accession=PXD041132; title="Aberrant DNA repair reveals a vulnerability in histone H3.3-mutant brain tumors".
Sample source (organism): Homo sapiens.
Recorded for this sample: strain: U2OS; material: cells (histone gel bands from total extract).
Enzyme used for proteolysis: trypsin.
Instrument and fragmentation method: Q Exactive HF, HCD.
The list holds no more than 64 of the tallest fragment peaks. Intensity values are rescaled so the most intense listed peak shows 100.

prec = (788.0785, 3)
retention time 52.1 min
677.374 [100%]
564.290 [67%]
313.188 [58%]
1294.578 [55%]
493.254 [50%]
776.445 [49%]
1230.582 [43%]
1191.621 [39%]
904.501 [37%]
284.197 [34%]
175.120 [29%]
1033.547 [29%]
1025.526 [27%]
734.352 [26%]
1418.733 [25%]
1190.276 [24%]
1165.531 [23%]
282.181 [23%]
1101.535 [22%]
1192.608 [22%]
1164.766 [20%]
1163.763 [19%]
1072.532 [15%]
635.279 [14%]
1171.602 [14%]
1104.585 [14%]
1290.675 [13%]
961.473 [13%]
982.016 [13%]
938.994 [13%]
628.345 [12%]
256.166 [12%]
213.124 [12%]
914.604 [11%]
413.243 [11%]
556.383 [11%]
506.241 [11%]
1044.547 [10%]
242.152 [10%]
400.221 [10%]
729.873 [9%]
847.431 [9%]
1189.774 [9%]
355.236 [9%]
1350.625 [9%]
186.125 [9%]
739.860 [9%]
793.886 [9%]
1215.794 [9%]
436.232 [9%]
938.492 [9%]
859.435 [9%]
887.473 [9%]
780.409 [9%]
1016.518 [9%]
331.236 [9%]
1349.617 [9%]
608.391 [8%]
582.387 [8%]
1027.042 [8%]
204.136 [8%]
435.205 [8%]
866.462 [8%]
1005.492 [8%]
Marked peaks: 677.37 [y(6)], 564.29 [y(5)], 313.19 [b(3)], 493.25 [y(4)], 776.45 [y(7)], 1191.62 [y(11)], 904.50 [y(8)], 284.20 [internal VIA], 175.12 [y(1)], 1033.55 [y(9)], 1025.53 [y(22)²⁺], 1418.73 [y(14)], 1072.53 [b(13)], 1171.60 [b(14)], 1104.59 [y(10)], 1290.68 [y(12)], 982.02 [y(21)²⁺], 938.99 [y(20)²⁺+i], 1044.55 [a(13)], 242.15 [internal GK(prop)], 400.22 [b(4)], 729.87 [b(17)²⁺], 186.13 [internal GK], 793.89 [b(18)²⁺], 436.23 [y(3)], 938.49 [y(20)²⁺], 887.47 [y(8)-NH3], 1016.52 [y(9)-NH3], 866.46 [y(18)²⁺]
Potential peptides:
  AGK(prop)SSGSGAGKGAVSAEQVIAGFNR (0.90)
Calculated monoisotopic mass: 2361.2037 Da; Precursor error: +4.2 ppm; Intensity explained: 58%; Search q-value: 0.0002; Protein match: Prefoldin subunit 2 (PFDN2, Q9UHV9); Precursor neutral mass: 2361.214 Da; Residues whose order the peaks leave open: A1-K3, G6-S7, G8-K11, G12-A13, F23-N24